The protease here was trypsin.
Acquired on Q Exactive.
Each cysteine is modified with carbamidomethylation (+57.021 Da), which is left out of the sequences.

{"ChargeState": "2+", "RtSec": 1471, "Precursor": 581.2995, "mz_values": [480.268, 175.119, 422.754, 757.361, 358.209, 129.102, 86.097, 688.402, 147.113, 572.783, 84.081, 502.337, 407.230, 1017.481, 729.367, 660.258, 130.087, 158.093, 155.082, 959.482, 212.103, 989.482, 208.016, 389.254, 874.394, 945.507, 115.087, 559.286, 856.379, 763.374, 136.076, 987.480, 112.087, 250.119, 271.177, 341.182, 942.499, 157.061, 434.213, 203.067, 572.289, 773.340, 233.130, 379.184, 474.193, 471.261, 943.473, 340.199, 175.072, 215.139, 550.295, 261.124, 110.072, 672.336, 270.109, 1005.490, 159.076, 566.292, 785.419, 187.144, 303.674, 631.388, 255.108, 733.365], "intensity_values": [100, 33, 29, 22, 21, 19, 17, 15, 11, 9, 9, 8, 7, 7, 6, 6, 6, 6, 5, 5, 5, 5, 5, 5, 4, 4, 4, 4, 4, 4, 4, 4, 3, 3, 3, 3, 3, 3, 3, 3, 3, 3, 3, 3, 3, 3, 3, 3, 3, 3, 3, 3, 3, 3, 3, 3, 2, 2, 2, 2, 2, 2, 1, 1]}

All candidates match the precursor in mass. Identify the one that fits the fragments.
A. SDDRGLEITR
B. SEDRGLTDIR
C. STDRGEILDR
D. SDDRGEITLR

D - SDDRGEITLR. Matched b and y ions stand at 10 for A, 4 for B, 2 for C and 13 for D.

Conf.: very high
Peaks accounted for:
ion	m/z
y1	175.119
y3	389.254
y4	502.337
y5	631.388
y6	688.402
y7^2	422.754
y8^2	480.268
b2	203.067
b4	474.193
b6	660.258
b7	773.340
b8	874.394
b9	987.480
y1-NH3	158.093
y2-NH3	271.177
y8-NH3	942.499
y8-H2O^2	471.261
b8-H2O	856.379
a2	175.072
a9	959.482
precursor-H2O^2	572.289
precursor-NH3^2	572.783
internal-IT-CO	187.144
internal-IT	215.139
immonium L/I	86.097
immonium R-NH3	112.087